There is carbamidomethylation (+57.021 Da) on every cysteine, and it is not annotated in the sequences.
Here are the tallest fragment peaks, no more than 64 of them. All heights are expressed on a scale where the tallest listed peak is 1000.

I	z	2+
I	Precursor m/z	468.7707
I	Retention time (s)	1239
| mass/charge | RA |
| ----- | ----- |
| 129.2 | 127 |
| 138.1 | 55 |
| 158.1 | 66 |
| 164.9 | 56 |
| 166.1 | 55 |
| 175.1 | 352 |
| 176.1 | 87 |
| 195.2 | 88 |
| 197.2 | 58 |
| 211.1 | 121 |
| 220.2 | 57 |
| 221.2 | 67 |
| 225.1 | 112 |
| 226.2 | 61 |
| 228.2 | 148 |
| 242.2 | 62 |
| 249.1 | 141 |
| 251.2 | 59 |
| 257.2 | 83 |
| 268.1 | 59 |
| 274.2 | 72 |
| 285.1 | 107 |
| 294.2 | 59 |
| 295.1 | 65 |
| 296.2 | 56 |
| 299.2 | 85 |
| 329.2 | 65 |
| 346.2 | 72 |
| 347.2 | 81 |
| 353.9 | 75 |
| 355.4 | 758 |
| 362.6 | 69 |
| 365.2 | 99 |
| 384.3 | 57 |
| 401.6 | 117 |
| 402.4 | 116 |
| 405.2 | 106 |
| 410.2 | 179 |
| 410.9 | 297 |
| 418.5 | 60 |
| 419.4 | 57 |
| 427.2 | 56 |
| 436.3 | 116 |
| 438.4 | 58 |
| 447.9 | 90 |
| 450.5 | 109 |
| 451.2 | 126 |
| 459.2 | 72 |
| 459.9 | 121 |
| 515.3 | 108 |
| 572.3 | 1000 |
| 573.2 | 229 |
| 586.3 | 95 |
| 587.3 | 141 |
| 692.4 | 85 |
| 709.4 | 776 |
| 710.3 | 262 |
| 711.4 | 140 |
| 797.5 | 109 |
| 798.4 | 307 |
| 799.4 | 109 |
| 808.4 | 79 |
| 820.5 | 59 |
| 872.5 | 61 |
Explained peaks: y1-NH3 158.1; y1 175.1; b2-NH3 211.1; b2 228.2; y2-NH3 257.2; y2 274.2; b3-H2O 347.2; y6^2 355.4; b3 365.2; b4-NH3 405.2; precursor-H2O^2 459.9; y4 515.3; y5 572.3; y5 M+1 573.2; y6-NH3 692.4; y6 709.4; y6 M+1 710.3; y7-NH3 820.5
Rank 1: VQHGLQVR
Estimated probability: 99%
Modifications: none; Formula: C40H69N15O11; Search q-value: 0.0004; From protein: Histone-lysine N-methyltransferase SETDB1 (SETDB1, Q15047); Species: Homo sapiens; Measured neutral mass: 935.527 Da; Specificity: one end was not made by the enzyme; Order not shown by the fragments: V1-Q2, L5-Q6

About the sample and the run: organism=Homo sapiens. Sample conditions: run type: fraction series; strain: HCCLM3; material: cultured cells; health: hepatocellular carcinoma; medium: DMEM with 10% fetal bovine serum; extract: whole-cell lysate tryptic peptides, high-pH reversed-phase fractionated; fraction: 5. Protease: trypsin. MS instrument: Q Exactive HF | fragmentation: HCD. Low-resolution MS/MS; allow 0.5 m/z on fragment masses.